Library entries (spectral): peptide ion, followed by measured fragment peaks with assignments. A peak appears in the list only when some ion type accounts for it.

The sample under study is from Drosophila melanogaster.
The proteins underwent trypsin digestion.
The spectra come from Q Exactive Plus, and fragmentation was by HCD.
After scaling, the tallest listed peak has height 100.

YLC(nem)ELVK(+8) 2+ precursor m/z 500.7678
72.082 20 imm V
84.045 3 imm E-H2O
86.097 71 imm L/I
102.055 4 imm E
136.076 100 imm Y
137.117 9 y1-H2O
155.127 12 y1
185.165 5 internal LV-CO
213.160 4 internal LV
249.160 58 a2
254.196 8 y2
277.155 9 b2
358.107 8 internal C(nem)E
367.279 4 y3
471.191 12 internal LC(nem)E
496.322 4 y4
724.379 47 y5
837.463 18 y6
Match confidence: secure

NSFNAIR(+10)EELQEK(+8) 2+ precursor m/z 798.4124
120.081 35 imm F
137.117 46 y1-H2O
155.127 64 y1
185.128 27 internal AI
202.082 26 b2
242.150 20 internal LQ
266.159 34 y2-H2O
284.170 54 y2
394.218 23 y3-H2O
395.201 22 y3-NH3
412.229 23 y3
525.313 29 y4
534.230 17 b5
697.874 33 y11^2
741.392 24 y12^2
789.405 44 precursor-H2O^2
789.902 100 precursor-NH3^2
949.510 19 y7
1071.508 41 b9
1133.631 17 y9
1184.594 50 b10
1247.673 20 y10
1312.654 57 b11
1441.700 39 b12
Match confidence: secure